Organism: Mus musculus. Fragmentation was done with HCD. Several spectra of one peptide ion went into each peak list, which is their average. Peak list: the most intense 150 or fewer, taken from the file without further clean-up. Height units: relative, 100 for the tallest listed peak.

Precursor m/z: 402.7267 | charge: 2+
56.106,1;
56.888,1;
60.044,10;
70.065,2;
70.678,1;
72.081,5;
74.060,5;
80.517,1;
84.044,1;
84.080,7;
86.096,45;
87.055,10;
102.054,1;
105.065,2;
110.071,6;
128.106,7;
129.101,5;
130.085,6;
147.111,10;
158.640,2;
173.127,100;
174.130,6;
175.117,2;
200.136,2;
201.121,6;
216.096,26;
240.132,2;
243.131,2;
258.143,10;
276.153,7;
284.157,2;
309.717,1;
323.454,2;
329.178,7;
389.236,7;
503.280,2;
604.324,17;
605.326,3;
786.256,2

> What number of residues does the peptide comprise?
The peptide has 7 residues.

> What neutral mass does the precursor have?
803.439 Da, calculated as (m/z − 1.00728) × 2.

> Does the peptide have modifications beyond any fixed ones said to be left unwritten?
No modification to report.

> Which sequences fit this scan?
SITNLEK
Reliability: 0.95

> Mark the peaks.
{"60.044": "a(1)", "74.060": "imm. T", "84.044": "imm. E-H2O", "84.080": "imm. K-NH3", "86.096": "imm. L/I", "87.055": "imm. N", "102.054": "imm. E", "129.101": "y(1)-H2O", "130.085": "y(1)-NH3", "147.111": "y(1)", "173.127": "a(2)", "174.130": "a(2) iso1", "201.121": "b(2)", "216.096": "int. TN", "243.131": "int. LE", "258.143": "y(2)-H2O", "276.153": "y(2)", "284.157": "b(3)-H2O", "329.178": "int. ITN", "389.236": "y(3)", "503.280": "y(4)", "604.324": "y(5)", "605.326": "y(5) iso1"}